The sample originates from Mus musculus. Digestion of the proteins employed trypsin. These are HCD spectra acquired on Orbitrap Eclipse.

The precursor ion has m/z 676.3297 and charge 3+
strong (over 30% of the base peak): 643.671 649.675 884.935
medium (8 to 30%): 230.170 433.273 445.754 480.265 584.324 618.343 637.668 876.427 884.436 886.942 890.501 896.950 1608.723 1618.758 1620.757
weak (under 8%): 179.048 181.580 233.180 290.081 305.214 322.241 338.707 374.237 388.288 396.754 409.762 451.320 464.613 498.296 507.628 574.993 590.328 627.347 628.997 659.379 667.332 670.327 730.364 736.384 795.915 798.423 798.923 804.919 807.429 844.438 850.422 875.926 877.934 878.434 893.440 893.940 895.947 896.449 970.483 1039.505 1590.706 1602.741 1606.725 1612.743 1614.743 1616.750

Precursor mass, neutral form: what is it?
2025.967 Da [(m/z − 1.00728) × 3].

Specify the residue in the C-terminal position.
Cysteine, i.e. C.

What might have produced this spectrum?
- (+304.21)-QSRVDS(+79.97)K(+304.21)ETEC(+57.02) | 90%
- (+304.21)-QSRVDSK(+304.21)ET(+79.97)EC(+57.02) | 5%

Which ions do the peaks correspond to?
179.05	y1
290.08	y2-18
305.21	intact tag
338.71	b3^2
433.27	b1
445.75	b5^2
480.27	b6-98^2
643.67	precursor-98^3
659.38	b3-17
670.33	precursor-18^3
890.50	b5
970.48	y5

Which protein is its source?
Disintegrin and metalloproteinase domain-containing protein 17 (Adam17, Q9Z0F8), residues 817 to 827.

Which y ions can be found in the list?
y1 and y5.

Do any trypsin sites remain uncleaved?
The count is 2, after R3 and K7.

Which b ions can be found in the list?
b1, b3 and b5.